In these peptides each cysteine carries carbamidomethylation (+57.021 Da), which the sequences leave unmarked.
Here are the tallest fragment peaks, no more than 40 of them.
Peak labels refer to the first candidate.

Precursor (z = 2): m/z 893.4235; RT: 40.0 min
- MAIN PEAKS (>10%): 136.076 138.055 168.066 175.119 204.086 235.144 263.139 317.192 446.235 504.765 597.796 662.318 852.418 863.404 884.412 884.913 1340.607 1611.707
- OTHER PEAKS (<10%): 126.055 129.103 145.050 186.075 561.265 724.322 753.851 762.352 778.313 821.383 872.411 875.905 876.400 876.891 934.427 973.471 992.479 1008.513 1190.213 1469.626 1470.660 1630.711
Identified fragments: y1 (175.119), y3 (317.192), y4 (446.235), y5 (561.265), y6 (724.322), y7 (852.418), y8 (1008.513), y8²⁺ (504.765), y10²⁺ (597.796), y11²⁺ (662.318), y13²⁺ (762.352), b2 (263.139), b7 (778.313), b8 (934.427), b11 (1340.607), b12 (1469.626), b14 (1611.707), y13-NH3²⁺ (753.851), a2 (235.144), parent-H2O²⁺ (884.412), parent-NH3²⁺ (884.913), immonium Y (136.076)
Assignment: YVAEEADRKYDEAAR (0.99)
Modifications: none
Calculated mass: 1784.8329 Da
Error: -0.3 ppm
Intensity explained: 79%
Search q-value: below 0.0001
Protein match: Tropomyosin (DPMN_114642, A0A9D4QRY0)
Position in protein: 153-167
Precursor neutral mass: 1784.832 Da
Order not fixed by the main ion series: Y1-V2, A3-E4, A6-D7

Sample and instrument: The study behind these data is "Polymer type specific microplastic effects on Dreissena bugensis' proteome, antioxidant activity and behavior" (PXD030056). This sample is of Dreissena rostriformis bugensis origin. Conditions of this sample: material: digestive gland. The peptides come from proteins digested with trypsin. Note that the instrument was Q Exactive HF-X.